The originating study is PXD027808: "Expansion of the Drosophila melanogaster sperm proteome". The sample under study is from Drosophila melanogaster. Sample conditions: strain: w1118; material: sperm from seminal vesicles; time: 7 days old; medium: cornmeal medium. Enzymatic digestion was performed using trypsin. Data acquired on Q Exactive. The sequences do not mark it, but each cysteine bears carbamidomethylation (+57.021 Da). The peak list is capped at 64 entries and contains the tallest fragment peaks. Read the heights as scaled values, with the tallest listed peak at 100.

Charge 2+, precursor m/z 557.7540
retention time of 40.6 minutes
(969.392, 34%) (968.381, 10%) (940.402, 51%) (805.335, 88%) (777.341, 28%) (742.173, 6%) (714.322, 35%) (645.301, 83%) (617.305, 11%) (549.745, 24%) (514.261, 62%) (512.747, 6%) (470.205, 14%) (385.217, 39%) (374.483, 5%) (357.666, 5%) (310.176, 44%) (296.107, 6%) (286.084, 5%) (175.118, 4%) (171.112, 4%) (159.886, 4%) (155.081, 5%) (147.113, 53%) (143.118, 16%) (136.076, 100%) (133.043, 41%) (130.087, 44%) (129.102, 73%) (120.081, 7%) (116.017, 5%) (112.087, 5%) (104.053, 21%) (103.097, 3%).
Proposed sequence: RLDEMCYK
How sure: very high
Mods: only the fixed ones
Chemical formula: C46H75N13O15S2
Calculated mass: 1113.4947 Da
Explained intensity: 75%
Backbone bonds with an ion: 5 of 7
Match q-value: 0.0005
Observed mass: 1113.493 Da
Order taken from the database: R1-D3
Annotated peaks: 136.076 [imm. Y]; 805.335 [b6]; 645.301 [b5]; 129.102 [y1-H2O]; 514.261 [b4]; 147.113 [y1]; 130.087 [y1-NH3]; 310.176 [y2]; 133.043 [imm. C(cam)]; 385.217 [b3]; 777.341 [a6]; 104.053 [imm. M]; 470.205 [y3]; 617.305 [a5]; 112.087 [imm. R-NH3]